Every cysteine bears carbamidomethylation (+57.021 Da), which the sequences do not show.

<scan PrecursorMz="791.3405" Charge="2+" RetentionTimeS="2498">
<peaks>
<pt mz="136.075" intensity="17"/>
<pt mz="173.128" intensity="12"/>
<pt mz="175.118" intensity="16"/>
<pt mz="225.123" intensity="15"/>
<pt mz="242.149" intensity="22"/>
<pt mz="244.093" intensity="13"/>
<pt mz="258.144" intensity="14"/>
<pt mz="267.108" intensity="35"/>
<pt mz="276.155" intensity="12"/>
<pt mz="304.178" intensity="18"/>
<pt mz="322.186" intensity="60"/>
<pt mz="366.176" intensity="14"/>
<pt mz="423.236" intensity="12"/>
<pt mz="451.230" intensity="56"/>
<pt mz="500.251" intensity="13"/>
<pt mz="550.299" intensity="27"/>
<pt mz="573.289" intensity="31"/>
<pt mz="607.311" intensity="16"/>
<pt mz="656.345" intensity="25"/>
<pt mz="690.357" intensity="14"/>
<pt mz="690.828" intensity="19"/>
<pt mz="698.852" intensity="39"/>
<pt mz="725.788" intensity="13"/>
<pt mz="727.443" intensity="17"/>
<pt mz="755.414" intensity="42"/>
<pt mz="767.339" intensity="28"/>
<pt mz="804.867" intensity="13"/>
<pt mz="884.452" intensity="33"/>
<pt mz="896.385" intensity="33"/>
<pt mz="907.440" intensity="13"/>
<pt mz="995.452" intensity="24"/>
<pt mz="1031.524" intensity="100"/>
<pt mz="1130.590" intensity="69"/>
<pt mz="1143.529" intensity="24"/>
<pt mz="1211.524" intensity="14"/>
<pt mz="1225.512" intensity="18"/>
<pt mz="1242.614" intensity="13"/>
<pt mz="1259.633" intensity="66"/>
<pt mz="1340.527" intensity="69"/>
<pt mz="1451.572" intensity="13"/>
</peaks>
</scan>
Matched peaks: 276.155 y2 +EK, 607.311 y5 +TMV, 767.339 y6 +C, 896.385 y7 +E, 995.452 y8 +V, 1225.512 y10 +DD, 1340.527 y11 +D, 242.149 b2 +IQ, 258.144 y2-H2O, 1451.572 y12-NH3, 725.788 y12-H2O(2+), 225.123 b2-NH3
Putative peptide: IQDDDVECTMVEK
Match probability: 0.99
Other candidates: none
Elemental formula: C63H104N16O27S2 | Calculated mass: 1580.6698 Da | Precursor mass error: -2.1 ppm | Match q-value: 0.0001 | Cleavage: one end was not made by the enzyme | Order not shown by the fragments: I1-Q2, T9-V11, E12-K13

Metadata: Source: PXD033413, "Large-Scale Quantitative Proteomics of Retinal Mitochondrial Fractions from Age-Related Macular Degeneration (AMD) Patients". The analysed material came from Homo sapiens. The sample: material: retinal pigment epithelium, organelle-enriched fraction; clinical group: early AMD (Minnesota Grading System stage 2). Protease for the digest: trypsin. The instrument in this experiment was Orbitrap Fusion Lumos.